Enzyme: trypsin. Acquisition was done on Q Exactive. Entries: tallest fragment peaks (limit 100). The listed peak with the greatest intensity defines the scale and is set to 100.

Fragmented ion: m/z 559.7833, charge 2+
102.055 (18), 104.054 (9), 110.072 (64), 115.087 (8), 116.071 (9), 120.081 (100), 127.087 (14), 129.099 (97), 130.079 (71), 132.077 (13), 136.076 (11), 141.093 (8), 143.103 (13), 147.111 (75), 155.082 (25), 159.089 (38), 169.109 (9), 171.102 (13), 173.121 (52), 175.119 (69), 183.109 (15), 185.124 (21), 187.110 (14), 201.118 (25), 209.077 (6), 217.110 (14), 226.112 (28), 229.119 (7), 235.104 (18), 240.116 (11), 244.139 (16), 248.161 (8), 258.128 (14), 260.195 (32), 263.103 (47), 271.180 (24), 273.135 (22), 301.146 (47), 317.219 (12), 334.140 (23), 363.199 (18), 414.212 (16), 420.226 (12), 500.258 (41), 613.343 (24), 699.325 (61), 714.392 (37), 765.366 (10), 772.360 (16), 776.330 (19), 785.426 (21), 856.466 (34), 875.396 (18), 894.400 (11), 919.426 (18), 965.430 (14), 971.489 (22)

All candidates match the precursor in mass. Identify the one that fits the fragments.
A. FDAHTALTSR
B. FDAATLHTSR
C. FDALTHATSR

Answer: B
b and y ions that find a matching peak: 7 for A, 10 for B and 7 for C.

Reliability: secure, 99%
Interpreted peaks: Imm-H 110.072; Imm-F 120.081; y1 175.119; y2-H2O 244.139; b2 263.103; b3 334.140; y3 363.199; y8-NH3^2 420.226; y4 500.258; y5 613.343; y6 714.392; y7 785.426; y8 856.466; y9 971.489